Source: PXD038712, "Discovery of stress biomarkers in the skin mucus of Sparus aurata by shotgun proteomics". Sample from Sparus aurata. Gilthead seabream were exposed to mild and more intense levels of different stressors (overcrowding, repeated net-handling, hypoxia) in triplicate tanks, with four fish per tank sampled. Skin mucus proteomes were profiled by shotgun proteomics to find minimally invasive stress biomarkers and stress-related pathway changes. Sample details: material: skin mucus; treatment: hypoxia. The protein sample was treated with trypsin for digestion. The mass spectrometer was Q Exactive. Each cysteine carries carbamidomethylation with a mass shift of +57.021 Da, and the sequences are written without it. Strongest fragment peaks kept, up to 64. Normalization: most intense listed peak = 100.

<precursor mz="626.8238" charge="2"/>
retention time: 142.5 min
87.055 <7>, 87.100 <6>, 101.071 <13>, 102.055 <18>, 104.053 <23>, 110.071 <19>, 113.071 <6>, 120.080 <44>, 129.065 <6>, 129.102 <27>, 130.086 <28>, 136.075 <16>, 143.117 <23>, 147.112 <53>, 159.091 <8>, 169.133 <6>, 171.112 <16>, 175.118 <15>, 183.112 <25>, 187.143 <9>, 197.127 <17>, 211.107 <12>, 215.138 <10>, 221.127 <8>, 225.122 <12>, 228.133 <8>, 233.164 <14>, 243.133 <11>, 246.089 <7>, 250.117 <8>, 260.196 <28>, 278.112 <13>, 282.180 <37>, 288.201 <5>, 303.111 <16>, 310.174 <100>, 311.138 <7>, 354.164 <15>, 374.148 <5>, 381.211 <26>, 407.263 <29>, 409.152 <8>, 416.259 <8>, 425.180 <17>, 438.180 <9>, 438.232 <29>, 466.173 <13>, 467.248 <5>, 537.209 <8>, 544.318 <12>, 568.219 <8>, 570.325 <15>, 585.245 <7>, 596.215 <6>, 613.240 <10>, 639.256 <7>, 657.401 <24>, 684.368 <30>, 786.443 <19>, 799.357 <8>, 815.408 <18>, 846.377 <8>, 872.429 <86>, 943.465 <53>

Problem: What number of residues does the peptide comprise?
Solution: Length: 11 residues.

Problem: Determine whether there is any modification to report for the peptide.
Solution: Yes. On the peptide: cyclisation to pyroglutamate on the N-terminus.

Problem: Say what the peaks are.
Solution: Imm-N = 87.055 | Imm-Q = 101.071 | Imm-M = 104.053 | Imm-F = 120.080 | int. AG = 129.065 | y1-H2O = 129.102 | y1-NH3 = 130.086 | Imm-Y = 136.075 | int. VA-CO = 143.117 | y1 = 147.112 | int. VA = 171.112 | a2 = 183.112 | b2 = 211.107 | int. VAG = 228.133 | int. MN = 246.089 | int. NY-CO = 250.117 | y2 = 260.196 | int. NY = 278.112 | a3 = 282.180 | int. GMN = 303.111 | b3 = 310.174 | int. YF = 311.138 | int. AGMN = 374.148 | b4 = 381.211 | y3 = 407.263 | int. MNY = 409.152 | int. NYF = 425.180 | b5 = 438.232 | int. GMNY = 466.173 | y4 = 570.325 | y5 = 684.368 | y6 = 815.408 | b8 = 846.377 | y7 = 872.429 | y8 = 943.465

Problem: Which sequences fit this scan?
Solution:
- (pyro)-QVVAGMNYFIK	99%

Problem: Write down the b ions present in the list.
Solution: b2, b3, b4, b5 and b8.

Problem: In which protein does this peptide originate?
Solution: Cystatin-B (LOC115570104, A0A671WCN9), residues 48 to 58.

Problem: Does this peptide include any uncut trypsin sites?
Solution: Zero missed sites.

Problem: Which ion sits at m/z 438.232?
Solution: m/z 438.232 is identified as b5, representing the first 5 residues (QVVAG), charge 1+.